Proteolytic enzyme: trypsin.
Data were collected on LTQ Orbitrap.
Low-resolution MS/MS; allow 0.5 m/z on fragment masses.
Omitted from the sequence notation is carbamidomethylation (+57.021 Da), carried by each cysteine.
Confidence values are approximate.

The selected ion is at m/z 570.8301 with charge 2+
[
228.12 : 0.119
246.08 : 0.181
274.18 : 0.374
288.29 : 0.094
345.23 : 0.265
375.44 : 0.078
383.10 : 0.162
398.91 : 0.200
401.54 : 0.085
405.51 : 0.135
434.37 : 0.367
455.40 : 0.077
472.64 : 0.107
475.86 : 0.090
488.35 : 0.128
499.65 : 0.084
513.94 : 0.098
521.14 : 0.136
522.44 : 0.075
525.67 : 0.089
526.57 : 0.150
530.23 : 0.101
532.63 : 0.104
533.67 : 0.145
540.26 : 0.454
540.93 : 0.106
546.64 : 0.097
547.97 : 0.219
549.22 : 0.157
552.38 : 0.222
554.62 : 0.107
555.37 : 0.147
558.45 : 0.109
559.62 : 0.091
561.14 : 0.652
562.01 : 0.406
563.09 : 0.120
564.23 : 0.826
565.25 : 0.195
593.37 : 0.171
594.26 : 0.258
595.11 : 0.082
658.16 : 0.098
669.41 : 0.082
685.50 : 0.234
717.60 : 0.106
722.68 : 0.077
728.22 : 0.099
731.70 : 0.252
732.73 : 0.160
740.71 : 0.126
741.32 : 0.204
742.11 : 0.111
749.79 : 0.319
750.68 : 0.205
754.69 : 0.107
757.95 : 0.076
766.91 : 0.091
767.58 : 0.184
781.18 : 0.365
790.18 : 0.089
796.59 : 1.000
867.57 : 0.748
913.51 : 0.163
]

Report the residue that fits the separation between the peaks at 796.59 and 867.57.
A difference of 70.98 is observed; it matches alanine (A), residue mass 71.04.

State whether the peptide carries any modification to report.
No modifications to list.

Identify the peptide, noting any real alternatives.
- SWAPQVAILR (0.90)

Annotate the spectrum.
246.08 a2, 274.18 b2, 288.29 y2, 345.23 b3, 398.91 y7(2+), 434.37 y8(2+), 455.40 y4-NH3, 552.38 b5-H2O, 669.41 b6, 796.59 y7, 867.57 y8

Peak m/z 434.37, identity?
The ion at m/z 434.37 is y8(2+), corresponding to the last 8 residues (APQVAILR), charge 2+.

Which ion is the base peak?
Peak m/z 796.59 -> y7: the last 7 residues (PQVAILR), charge 1+.

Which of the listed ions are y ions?
y2, y7 and y8.